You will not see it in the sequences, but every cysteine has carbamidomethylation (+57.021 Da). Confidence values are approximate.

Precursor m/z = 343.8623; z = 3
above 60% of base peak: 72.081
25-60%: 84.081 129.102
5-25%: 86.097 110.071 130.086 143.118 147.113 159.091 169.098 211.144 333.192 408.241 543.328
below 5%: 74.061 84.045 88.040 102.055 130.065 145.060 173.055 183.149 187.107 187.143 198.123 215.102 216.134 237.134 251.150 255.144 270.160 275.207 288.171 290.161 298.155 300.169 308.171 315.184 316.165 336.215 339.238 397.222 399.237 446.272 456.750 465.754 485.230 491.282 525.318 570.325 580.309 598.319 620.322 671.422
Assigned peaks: 147.113: y1 +K; 74.061: y1++; 333.192: y2 +W; 446.272: y3 +I; 543.328: y4 +P; 671.422: y5 +K; 336.215: y5++; 408.241: y7++ +GS; 465.754: y8++ +D; 215.102: b2 +VD; 129.102: y1-H2O; 130.086: y1-NH3; 316.165: y2-NH3; 525.318: y4-H2O; 399.237: y7-H2O++; 456.750: y8-H2O++; 187.107: a2; 145.060: internal GS; 173.055: internal DG; 183.149: internal PI-CO; 198.123: internal SK-H2O; 211.144: internal PI; 216.134: internal SK; 300.169: internal IW; 339.238: internal KPI; 397.222: internal PIW; 72.081: immonium V; 84.081: immonium K-NH3; 86.097: immonium L/I; 88.040: immonium D; 159.091: immonium W
Hits:
1. VDGSKPIWK (confidence 99%)
Mods: none; Precursor error: -0.4 ppm; Intensity explained: 87%; Bond coverage: 7 of 8; Organism: Mus musculus; Neutral mass: 1028.565 Da; Order not shown by the fragments: G3-S4

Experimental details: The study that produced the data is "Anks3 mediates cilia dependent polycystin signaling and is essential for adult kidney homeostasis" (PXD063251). The sample under study is from Mus musculus. Anti-Anks3 immunoprecipitation with Protein G magnetic beads; SDS-PAGE, 75 kDa band excised, in-gel reduction, alkylation and trypsin digestion; nanoACQUITY C18 nanoLC, Orbitrap HCD MS/MS, label-free quantitation, triplicate injections. Conditions of this sample: strain: Pkd1 flox/flox; Pax8rtTA; TetOCre; material: primary kidney cell culture; extract: anti-Anks3 immunoprecipitate, 75 kDa gel band. Cleaved with trypsin. Data were collected on Q Exactive Plus.